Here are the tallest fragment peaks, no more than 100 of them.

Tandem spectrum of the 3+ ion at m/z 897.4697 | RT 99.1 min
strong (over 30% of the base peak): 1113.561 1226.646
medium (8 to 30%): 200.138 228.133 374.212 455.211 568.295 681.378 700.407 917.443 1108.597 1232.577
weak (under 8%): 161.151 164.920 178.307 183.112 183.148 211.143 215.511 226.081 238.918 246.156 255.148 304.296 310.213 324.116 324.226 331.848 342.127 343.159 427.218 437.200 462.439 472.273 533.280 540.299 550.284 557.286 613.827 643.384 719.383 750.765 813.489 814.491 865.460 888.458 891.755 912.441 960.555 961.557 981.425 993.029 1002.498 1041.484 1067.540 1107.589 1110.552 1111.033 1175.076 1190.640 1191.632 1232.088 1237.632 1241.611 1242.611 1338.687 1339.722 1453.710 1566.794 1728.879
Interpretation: unidentified
Precursor neutral mass: 2689.387 Da

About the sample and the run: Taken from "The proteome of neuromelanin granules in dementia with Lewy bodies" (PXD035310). Organism of origin: Homo sapiens. Protease: trypsin. Spectra were recorded on Orbitrap Fusion Lumos using HCD fragmentation.